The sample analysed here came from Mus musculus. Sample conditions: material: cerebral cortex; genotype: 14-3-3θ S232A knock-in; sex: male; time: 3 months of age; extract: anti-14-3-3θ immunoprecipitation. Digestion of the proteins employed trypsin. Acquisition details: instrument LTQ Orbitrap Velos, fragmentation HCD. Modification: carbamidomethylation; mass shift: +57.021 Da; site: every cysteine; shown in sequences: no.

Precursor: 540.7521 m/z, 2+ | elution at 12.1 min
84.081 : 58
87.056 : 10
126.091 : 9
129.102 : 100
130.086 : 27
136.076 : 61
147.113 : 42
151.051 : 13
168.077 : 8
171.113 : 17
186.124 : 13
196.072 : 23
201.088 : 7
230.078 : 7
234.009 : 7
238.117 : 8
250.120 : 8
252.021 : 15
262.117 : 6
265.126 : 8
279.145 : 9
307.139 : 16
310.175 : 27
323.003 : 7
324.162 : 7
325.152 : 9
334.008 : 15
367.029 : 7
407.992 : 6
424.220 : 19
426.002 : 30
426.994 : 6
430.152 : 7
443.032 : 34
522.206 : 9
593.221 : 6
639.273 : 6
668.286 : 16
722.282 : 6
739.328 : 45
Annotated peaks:
147.113 y1
310.175 y2
424.220 y3
668.286 y5
739.328 y6
129.102 y1-H2O
130.086 y1-NH3
196.072 b2-H2O
324.162 b3-H2O
325.152 b3-NH3
639.273 b6-H2O
84.081 immonium K-NH3
87.056 immonium N
136.076 immonium Y
Peptide candidates:
  [+42.0106]-NGKAEDNYK (prob. 85%)
Calculated monoisotopic mass: 1079.4884 Da | Share of listed intensity explained: 61% | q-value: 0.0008 | Neutral mass: 1079.490 Da | Order not shown by the fragments: N1-K3, E5-D6